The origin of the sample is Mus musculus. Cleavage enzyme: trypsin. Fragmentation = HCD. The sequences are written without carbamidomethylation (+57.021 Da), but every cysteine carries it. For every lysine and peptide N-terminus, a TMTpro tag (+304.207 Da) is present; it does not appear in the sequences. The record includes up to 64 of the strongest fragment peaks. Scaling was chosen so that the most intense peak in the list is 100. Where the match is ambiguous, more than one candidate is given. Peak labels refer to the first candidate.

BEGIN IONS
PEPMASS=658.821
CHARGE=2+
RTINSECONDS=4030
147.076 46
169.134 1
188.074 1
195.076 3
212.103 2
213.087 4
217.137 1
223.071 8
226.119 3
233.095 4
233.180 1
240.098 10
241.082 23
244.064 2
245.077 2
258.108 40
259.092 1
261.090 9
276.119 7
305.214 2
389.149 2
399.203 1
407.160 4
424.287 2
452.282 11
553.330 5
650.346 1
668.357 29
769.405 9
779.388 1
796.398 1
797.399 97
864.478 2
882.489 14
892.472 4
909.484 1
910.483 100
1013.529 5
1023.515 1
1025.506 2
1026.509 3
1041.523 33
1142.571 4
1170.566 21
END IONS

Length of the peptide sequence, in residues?
8 amino acid residues.

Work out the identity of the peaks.
- y1, 147.076
- y2, 276.119
- y3, 407.160
- b1, 452.282
- b2, 553.330
- b3, 668.357
- b4, 797.399
- b5, 910.483
- b6, 1041.523
- b7, 1170.566
- y2-H2O, 258.108
- y2-NH3, 259.092
- y3-H2O, 389.149
- b3-H2O, 650.346
- b4-H2O, 779.388
- b5-H2O, 892.472
- b6-H2O, 1023.515
- a1, 424.287
- a4, 769.405
- a5, 882.489
- a6, 1013.529
- a7, 1142.571
- int ME-CO, 233.095
- int DE, 245.077
- int ME, 261.090
- tag ion, 305.214

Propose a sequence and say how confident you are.
FTDELMEQ
Assignment confidence: high, 99%